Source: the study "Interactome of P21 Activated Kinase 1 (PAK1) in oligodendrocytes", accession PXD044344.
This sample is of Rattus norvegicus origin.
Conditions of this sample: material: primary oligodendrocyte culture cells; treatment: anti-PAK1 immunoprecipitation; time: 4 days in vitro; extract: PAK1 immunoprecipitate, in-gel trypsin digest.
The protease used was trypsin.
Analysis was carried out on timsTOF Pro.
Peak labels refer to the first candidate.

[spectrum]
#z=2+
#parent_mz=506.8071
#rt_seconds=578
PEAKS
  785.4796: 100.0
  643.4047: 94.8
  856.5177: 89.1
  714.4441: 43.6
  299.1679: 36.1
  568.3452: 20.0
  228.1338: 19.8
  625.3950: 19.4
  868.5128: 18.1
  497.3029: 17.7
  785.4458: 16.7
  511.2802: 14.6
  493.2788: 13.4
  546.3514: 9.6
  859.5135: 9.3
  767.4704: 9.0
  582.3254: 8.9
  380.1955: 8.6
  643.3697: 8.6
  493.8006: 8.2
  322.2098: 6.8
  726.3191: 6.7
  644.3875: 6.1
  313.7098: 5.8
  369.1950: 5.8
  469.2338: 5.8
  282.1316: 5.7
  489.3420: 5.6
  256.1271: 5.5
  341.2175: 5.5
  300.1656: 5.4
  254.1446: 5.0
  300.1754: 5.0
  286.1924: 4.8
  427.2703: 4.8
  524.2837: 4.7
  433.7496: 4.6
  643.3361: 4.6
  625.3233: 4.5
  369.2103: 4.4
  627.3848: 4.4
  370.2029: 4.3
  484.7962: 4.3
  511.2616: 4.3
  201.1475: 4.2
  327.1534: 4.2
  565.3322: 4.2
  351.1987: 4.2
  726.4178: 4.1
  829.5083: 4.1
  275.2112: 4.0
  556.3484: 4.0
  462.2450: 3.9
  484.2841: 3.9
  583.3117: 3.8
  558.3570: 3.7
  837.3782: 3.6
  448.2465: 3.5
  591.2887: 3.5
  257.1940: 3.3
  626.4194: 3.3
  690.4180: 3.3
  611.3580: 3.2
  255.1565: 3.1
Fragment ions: y2 275.21, y4 489.34, y5 546.35, y6 643.40, y6^2+ 322.21, y7 714.44, y8 785.48, y9 856.52, b2 228.13, b3 299.17, b4 370.20, b6 524.28, b7 625.32, b9^2+ 433.75, y2-H2O 257.19, y6-H2O 625.40, y8-H2O 767.47, internal-PGT 256.13, internal-PGTL 369.21, internal-PGTLK 497.30
First choice: (cam)-VAAAPGTLKK - highly likely, 85%
PTMs: carbamidomethylation on the N-terminus | Theoretical neutral mass: 1011.6077 Da | Mass error: -7.9 ppm | Matched intensity: 64% | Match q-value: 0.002